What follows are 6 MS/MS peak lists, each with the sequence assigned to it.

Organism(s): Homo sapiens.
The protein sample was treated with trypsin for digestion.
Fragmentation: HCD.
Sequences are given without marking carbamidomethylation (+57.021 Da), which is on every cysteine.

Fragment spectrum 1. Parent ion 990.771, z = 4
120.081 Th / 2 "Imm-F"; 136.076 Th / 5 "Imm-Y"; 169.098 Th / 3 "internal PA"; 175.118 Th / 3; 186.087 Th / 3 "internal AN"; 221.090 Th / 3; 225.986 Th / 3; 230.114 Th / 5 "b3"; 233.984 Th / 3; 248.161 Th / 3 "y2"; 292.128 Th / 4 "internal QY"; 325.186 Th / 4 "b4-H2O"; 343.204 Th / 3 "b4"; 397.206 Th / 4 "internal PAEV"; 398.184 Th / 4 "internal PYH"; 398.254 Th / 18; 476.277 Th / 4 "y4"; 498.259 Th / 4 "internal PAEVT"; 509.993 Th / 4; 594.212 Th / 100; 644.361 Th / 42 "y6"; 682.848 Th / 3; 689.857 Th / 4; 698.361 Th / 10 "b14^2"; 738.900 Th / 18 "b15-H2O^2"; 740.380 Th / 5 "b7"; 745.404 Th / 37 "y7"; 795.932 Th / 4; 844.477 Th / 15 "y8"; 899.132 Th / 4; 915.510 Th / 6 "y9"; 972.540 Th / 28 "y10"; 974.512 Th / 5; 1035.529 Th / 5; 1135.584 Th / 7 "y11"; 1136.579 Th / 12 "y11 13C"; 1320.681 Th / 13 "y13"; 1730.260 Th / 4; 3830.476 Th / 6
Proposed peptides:
  GATIPYHPSLSLGTVLLSANQGFSVQGQYGAVTPAEVTK selected as M+1 | 0.85
Monoisotopic mass: 3958.0476 Da
Order taken from the database: G1-T3, P5-H7, P8-T14, V15-Q26, G27-Q28, P34-A35, E36-V37, T38-K39

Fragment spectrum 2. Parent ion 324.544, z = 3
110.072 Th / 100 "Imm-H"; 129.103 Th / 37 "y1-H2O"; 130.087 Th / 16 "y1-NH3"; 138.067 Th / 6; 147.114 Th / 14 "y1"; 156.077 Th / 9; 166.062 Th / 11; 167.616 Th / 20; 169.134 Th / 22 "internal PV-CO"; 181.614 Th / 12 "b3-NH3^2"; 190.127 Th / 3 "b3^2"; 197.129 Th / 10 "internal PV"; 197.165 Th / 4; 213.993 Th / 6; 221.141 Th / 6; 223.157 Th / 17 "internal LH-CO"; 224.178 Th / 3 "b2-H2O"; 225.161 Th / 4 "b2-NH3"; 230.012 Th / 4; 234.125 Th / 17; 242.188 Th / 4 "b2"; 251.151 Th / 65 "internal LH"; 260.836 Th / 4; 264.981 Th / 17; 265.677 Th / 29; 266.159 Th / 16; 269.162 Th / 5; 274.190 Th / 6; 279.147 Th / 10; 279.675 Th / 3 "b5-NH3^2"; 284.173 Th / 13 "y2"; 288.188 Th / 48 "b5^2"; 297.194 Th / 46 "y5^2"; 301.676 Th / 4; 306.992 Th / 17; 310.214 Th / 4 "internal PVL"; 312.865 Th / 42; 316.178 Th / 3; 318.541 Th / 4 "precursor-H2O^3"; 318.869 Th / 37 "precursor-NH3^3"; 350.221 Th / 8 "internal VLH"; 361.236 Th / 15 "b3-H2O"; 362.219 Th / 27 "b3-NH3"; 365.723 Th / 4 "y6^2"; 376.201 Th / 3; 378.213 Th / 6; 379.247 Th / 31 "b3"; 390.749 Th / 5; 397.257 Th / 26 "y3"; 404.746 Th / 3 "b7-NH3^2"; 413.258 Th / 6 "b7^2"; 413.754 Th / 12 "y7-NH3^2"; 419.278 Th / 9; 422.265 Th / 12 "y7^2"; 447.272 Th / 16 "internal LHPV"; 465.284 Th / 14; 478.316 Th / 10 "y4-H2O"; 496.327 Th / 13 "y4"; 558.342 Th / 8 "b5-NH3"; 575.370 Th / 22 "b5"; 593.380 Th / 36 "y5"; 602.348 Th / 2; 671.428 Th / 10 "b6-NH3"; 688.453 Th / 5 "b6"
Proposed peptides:
  KLHPVLHK | 0.99
Monoisotopic mass: 970.6076 Da
Order taken from the database: none

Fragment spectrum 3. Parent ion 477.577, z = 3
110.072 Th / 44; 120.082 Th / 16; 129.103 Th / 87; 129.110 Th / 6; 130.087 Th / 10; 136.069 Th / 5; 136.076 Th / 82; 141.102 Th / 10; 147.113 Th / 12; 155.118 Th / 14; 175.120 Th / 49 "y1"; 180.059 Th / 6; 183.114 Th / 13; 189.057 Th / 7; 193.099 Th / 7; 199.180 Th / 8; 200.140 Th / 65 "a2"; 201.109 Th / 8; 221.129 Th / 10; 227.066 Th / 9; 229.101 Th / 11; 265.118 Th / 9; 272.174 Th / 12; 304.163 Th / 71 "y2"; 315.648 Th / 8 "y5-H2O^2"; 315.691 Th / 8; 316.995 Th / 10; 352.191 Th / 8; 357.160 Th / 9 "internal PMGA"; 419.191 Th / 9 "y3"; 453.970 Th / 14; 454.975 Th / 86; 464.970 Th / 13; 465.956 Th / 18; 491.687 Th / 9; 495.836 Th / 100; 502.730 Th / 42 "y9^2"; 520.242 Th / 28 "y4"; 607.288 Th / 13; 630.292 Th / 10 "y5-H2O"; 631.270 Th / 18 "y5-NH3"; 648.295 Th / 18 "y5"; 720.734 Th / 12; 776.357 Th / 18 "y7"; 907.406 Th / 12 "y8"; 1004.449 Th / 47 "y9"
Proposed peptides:
  NLAKPMGAQTDER | 0.99
Monoisotopic mass: 1429.6984 Da
Order taken from the database: N1-K4, G7-A8

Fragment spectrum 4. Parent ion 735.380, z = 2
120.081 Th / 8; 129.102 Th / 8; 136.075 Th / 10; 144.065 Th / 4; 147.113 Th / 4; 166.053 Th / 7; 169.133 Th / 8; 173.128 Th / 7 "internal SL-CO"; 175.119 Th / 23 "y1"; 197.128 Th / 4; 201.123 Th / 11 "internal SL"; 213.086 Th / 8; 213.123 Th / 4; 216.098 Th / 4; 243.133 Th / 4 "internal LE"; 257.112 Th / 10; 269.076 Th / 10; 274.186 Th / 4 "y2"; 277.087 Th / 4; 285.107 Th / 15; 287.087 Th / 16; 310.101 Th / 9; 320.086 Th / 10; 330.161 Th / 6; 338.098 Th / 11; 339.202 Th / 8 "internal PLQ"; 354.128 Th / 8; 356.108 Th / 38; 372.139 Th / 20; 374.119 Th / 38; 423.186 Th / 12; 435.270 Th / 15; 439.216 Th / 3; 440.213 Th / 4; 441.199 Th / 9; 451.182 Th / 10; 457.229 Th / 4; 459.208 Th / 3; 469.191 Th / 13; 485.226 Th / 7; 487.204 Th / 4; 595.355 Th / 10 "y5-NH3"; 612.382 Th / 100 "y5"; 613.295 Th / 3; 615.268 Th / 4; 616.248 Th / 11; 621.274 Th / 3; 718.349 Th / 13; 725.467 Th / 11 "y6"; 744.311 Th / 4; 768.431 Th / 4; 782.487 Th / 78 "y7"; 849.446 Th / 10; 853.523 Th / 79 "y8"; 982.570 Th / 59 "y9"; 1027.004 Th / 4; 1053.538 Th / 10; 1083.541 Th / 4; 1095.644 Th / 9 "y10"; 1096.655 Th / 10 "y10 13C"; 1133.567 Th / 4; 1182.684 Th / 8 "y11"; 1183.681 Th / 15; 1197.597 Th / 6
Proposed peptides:
  [Carbamyl]-EDSLEAGLPLQVR | 0.99
Monoisotopic mass: 1468.7522 Da
Order taken from the database: E1-D2, P9-Q11

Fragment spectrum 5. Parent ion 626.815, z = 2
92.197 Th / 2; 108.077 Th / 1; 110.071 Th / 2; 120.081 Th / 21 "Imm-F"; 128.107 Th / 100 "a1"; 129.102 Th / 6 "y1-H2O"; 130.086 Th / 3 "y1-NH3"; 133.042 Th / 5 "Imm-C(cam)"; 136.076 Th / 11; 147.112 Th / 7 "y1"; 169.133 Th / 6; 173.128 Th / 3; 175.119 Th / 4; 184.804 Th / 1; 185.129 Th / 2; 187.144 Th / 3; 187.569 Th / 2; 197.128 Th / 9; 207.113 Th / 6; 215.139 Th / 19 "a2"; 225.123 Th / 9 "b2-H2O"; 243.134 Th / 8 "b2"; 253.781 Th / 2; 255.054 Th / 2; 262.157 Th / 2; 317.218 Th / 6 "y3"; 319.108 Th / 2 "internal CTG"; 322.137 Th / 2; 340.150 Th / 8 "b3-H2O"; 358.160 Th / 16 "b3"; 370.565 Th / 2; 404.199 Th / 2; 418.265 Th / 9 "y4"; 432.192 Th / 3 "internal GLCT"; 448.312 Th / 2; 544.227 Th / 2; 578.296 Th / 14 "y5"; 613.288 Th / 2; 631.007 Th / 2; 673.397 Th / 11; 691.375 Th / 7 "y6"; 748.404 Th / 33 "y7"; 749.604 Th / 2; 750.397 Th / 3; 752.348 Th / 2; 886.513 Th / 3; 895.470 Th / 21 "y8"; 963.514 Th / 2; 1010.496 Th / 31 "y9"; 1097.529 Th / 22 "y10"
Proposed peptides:
  [Acetyl]-LSDFGLCTGLK | 0.99
Monoisotopic mass: 1251.6169 Da
Order taken from the database: G9-L10

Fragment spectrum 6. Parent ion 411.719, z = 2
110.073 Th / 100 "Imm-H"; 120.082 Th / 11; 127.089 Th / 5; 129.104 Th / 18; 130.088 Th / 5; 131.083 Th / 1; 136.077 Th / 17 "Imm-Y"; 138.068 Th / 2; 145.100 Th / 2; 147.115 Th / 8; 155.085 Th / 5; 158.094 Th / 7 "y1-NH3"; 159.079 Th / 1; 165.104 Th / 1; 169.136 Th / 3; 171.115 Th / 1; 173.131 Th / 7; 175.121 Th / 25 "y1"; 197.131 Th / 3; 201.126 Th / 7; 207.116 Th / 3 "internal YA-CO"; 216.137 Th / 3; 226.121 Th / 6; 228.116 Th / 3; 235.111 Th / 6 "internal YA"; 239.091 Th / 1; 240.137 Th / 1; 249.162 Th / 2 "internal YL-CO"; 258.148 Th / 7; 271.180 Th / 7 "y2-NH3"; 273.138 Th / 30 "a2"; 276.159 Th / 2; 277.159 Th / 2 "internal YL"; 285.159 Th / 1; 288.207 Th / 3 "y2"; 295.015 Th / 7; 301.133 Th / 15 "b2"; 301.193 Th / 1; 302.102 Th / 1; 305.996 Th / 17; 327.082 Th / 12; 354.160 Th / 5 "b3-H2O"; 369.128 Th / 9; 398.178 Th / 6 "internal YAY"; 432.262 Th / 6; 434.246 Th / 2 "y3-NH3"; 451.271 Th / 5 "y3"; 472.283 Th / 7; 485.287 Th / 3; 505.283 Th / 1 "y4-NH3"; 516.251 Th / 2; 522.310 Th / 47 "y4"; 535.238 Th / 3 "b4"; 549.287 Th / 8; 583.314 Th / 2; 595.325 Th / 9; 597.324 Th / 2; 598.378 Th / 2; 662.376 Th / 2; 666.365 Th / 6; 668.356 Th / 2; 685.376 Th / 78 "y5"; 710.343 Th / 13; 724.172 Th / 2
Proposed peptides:
  HYAYLR | 0.99
Monoisotopic mass: 821.4184 Da
Order taken from the database: none